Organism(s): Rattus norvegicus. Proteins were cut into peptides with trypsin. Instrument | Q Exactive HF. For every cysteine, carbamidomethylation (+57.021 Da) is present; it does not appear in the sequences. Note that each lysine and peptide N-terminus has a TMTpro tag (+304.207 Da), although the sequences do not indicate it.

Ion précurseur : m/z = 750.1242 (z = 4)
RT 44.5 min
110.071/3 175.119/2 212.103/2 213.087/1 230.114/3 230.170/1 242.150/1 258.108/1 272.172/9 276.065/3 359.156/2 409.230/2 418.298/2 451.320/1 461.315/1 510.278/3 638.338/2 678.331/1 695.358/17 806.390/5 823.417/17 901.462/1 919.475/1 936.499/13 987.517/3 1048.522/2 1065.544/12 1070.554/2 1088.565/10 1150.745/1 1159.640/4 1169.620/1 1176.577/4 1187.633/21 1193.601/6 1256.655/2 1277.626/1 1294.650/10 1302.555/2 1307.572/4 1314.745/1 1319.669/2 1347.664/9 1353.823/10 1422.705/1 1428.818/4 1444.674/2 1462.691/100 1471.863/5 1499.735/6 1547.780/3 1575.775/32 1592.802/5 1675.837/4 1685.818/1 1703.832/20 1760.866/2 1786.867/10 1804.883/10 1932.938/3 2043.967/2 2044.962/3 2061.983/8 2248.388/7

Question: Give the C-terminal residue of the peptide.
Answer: The residue is arginine (R).

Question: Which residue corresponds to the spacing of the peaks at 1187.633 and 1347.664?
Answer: A gap of 160.031 fits cysteine (C) with carbamidomethylation, residue mass 160.031.

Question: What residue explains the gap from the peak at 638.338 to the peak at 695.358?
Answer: Gap: 57.020 | Match: glycine (G) | Residue mass: 57.021

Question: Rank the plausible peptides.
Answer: RPGNEETVCDLQTQELQGQTHPR
Probability correct: 99%

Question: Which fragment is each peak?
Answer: 1462.691 -> b10, 1575.775 -> b11, 1187.633 -> b8, 1703.832 -> b12, 823.417 -> y7, 695.358 -> y6, 936.499 -> y8, 1065.544 -> y9, 1786.867 -> b13-18, 1088.565 -> b7, 1294.650 -> y11, 1804.883 -> b13, 272.172 -> y2, 1347.664 -> b9, 2061.983 -> b15, 1193.601 -> y10, 806.390 -> y7-17, 1176.577 -> y10-17, 1675.837 -> a12, 1159.640 -> a8, 110.071 -> imm H, 510.278 -> y4, 230.114 -> internal QT, 987.517 -> b6, 1932.938 -> b14, 276.065 -> internal CD, 2044.962 -> b15-17, 1547.780 -> a11, 409.230 -> y3, 175.119 -> y1, 1048.522 -> y9-17, 1444.674 -> b10-18, 359.156 -> internal TQE, 212.103 -> internal QT-18, 2043.967 -> b15-18, 1070.554 -> b7-18, 1319.669 -> a9, 638.338 -> y5, 1277.626 -> y11-17, 678.331 -> y6-17, 1422.705 -> y12, 1685.818 -> b12-18, 1169.620 -> b8-18, 258.108 -> internal QE, 461.315 -> b1, 242.150 -> internal LQ, 919.475 -> y8-17

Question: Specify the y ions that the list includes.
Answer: y1, y2, y3, y4, y5, y6, y7, y8, y9, y10, y11 and y12.